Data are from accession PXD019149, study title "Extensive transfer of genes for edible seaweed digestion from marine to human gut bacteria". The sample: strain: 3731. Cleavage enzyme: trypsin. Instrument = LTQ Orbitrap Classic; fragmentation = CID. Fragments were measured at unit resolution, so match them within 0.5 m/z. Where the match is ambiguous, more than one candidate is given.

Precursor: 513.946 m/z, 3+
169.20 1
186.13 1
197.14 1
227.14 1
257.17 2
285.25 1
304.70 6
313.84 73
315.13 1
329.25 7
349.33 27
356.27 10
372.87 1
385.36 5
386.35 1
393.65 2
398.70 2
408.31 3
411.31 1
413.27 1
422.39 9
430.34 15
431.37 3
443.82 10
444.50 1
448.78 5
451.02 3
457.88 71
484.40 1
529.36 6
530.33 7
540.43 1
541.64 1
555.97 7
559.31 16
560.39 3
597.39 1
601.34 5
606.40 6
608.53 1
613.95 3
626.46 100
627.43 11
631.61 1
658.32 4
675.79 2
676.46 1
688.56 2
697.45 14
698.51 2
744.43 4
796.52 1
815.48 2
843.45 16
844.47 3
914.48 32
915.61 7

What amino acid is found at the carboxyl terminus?
Arginine, R.

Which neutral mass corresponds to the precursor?
A neutral mass of 1538.816 Da follows from (m/z − 1.00728) × 3.

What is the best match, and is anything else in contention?
GKGAPEGFVAPVTPGR (almost certain)

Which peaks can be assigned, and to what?
313.84 = y6^2+; 329.25 = y3; 349.33 = y7^2+; 398.70 = y8^2+; 422.39 = b9^2+; 430.34 = y4; 431.37 = y4 isotope; 448.78 = b10-H2O^2+; 457.88 = b10^2+; 529.36 = y5; 555.97 = b12^2+; 606.40 = b13^2+; 613.95 = y12^2+; 626.46 = y6; 627.43 = y6 isotope; 697.45 = y7; 698.51 = y7 isotope; 744.43 = b8; 796.52 = y8; 843.45 = b9; 844.47 = b9 isotope; 914.48 = b10; 915.61 = b10 isotope

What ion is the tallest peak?
Assignment for m/z 626.46: y6, i.e. the last 6 residues (PVTPGR), charge 1+.